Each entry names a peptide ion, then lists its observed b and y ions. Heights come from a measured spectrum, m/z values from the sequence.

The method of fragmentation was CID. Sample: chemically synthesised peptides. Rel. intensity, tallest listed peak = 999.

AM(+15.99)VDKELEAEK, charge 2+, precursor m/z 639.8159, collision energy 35
219.080	263	b2
276.155	124	y2
281.139	9	b5(2+)
295.163	4	y5(2+)
318.148	97	b3
347.193	581	y3
402.202	17	b7(2+)
423.732	84	y7(2+)
433.175	231	b4
466.723	30	b8(2+)
476.235	224	y4
481.245	86	y8(2+)
502.242	69	b9(2+)
530.780	667	y9(2+)
561.270	121	b5
566.763	78	b10(2+)
589.319	459	y5
604.297	389	y10(2+)
690.313	179	b6
718.362	596	y6
803.397	187	b7
846.457	856	y7
932.439	641	b8
961.484	906	y8
1003.477	308	b9
1060.552	999	y9
1132.519	574	b10

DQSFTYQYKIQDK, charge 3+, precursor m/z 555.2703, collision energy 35
195.603	1	y3(2+)
244.093	97	b2
252.145	1	y4(2+)
262.140	1	y2
316.192	3	y5(2+)
331.125	16	b3
390.198	2	y3
397.724	10	y6(2+)
461.753	12	y7(2+)
478.193	3	b4
503.282	5	y4
579.241	3	b5
581.264	1	b9(2+)
593.809	68	y9(2+)
631.377	2	y5
637.806	1	b10(2+)
667.343	294	y10(2+)
701.836	125	b11(2+)
710.859	999	y11(2+)
742.304	3	b6
759.349	5	b12(2+)
794.441	3	y6
870.363	1	b7
922.499	1	y7
1033.426	1	b8
1085.563	1	y8
1161.521	1	b9
1186.610	1	y9
1274.605	1	b10

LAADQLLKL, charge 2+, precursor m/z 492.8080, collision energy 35
185.128	96	b2
260.197	320	y2
365.229	19	y6(2+)
371.193	91	b4
373.281	557	y3
400.747	48	y7(2+)
427.261	999	b8(2+)
436.266	469	y8(2+)
486.365	93	y4
499.251	23	b5
612.335	280	b6
614.424	13	y5
725.419	346	b7
729.451	22	y6
800.488	12	y7
853.514	323	b8
871.525	82	y8

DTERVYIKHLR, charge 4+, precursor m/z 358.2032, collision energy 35
142.425	1	y3(3+)
144.605	98	y2(2+)
217.082	6	b2
222.818	1	y5(3+)
251.616	16	b4(2+)
301.151	21	b5(2+)
333.724	123	y5(2+)
405.244	999	y9(3+)
419.231	29	b10(3+)
425.262	224	y3
439.224	520	b7(2+)
464.790	70	y7(2+)
502.226	37	b4
503.272	13	b8(2+)
553.357	54	y4
571.801	4	b9(2+)
601.294	21	b5
607.362	2	y9(2+)
628.343	1	b10(2+)
666.441	6	y5
764.357	5	b6
829.504	1	y6
877.441	4	b7
928.573	1	y7